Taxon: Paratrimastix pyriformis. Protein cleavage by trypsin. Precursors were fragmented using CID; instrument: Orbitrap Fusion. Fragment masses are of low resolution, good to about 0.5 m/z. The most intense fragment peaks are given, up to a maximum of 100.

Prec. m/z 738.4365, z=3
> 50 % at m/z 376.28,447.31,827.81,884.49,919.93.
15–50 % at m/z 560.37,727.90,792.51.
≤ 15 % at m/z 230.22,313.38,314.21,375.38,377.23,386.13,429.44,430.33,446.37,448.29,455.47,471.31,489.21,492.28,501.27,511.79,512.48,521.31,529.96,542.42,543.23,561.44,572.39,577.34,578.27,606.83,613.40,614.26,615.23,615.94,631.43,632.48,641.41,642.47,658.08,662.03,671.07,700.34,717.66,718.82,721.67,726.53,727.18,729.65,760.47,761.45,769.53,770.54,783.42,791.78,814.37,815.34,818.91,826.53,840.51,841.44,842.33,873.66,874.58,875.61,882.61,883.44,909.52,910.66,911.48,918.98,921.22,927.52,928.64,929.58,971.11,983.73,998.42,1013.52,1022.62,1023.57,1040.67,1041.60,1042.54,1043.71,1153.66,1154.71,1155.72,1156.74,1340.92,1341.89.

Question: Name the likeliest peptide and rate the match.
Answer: [TMT6plex]-LQAVQASIDGQLEALAK[TMT6plex]
How sure: very high
Alternative assignments: none

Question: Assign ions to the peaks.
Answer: y1 376.28, y2 447.31, y3 560.37, y4 631.43, y5 760.47, y6 873.66, b4 641.41, b5 769.53, b6 840.51, b7 927.52, b8 1040.67, b9 1155.72, b11 2+ 671.07, b12 2+ 727.90, b13 2+ 791.78, b14 2+ 827.81, b15 2+ 884.49, b16 2+ 919.93, b8-H2O 2+ 511.79, y1 M+1 377.23, y2 M+1 448.29, y3 M+1 561.44, y4 M+1 632.48, b4 M+1 642.47, y5 M+1 761.45, b5 M+1 770.54, b6 M+1 841.44, y6 M+1 874.58, b9 M+1 1156.74

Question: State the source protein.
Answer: RING-type E3 ubiquitin transferase (PAPYR_300, A0ABQ8UZ66), residues 529 to 545.

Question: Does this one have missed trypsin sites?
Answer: No.

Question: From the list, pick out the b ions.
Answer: b4, b5, b6, b7, b8, b9, b11, b12, b13, b14, b15 and b16.